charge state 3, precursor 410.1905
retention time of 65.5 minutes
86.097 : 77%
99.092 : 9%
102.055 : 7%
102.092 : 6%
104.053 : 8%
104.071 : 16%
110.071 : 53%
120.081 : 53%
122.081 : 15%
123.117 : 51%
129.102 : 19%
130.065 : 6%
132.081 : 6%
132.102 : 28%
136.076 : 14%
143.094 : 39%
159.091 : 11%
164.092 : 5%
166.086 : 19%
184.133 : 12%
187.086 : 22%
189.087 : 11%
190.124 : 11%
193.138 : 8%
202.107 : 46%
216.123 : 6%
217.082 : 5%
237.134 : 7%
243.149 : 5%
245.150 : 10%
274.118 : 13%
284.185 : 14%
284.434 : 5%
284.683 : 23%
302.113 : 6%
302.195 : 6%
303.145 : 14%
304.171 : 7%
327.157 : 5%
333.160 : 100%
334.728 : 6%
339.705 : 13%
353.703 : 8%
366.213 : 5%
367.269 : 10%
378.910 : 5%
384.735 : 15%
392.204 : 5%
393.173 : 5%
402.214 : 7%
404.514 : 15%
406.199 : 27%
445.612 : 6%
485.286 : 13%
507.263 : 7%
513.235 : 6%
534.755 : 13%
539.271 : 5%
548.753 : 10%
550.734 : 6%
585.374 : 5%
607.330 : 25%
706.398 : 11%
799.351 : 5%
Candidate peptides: {"KDWEMHVHF": 0.99}
Modified residues: none | Elemental formula: C57H77N15O14S | Calculated mass: 1227.5495 Da | Precursor mass error: +0.1 ppm | Organism: Homo sapiens | Observed mass: 1227.550 Da | Stretches of unproven order: D2-W3, E4-M5
Fragment matches:
86.097 : 77% none
99.092 : 9% none
102.055 : 7% immonium E
102.092 : 6% none
104.053 : 8% immonium M
104.071 : 16% none
110.071 : 53% immonium H
120.081 : 53% immonium F
122.081 : 15% none
123.117 : 51% none
129.102 : 19% none
130.065 : 6% none
132.081 : 6% none
132.102 : 28% none
136.076 : 14% none
143.094 : 39% none
159.091 : 11% immonium W
164.092 : 5% none
166.086 : 19% y1
184.133 : 12% none
187.086 : 22% none
189.087 : 11% none
190.124 : 11% none
193.138 : 8% none
202.107 : 46% none
216.123 : 6% none
217.082 : 5% none
237.134 : 7% none
243.149 : 5% none
245.150 : 10% none
274.118 : 13% none
284.185 : 14% none
284.434 : 5% none
284.683 : 23% none
302.113 : 6% none
302.195 : 6% none
303.145 : 14% y2
304.171 : 7% none
327.157 : 5% none
333.160 : 100% none
334.728 : 6% none
339.705 : 13% none
353.703 : 8% none
366.213 : 5% none
367.269 : 10% none
378.910 : 5% none
384.735 : 15% none
392.204 : 5% none
393.173 : 5% none
402.214 : 7% y3
404.514 : 15% parent-NH3(3+)
406.199 : 27% none
445.612 : 6% none
485.286 : 13% none
507.263 : 7% none
513.235 : 6% none
534.755 : 13% none
539.271 : 5% y4
548.753 : 10% none
550.734 : 6% y8(2+)
585.374 : 5% none
607.330 : 25% none
706.398 : 11% none
799.351 : 5% y6

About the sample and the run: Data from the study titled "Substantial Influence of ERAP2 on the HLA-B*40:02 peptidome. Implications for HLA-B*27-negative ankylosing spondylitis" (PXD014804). Sample source (organism): Homo sapiens. Experimental condition: strain: HMy2.C1R transfected with HLA-B*40:02; material: B lymphoblastoid cells; extract: HLA class I-bound peptides (W6/32 immunoaffinity, acid elution). Take into account that no protease digestion was applied to these peptides. Acquired on Q Exactive with HCD.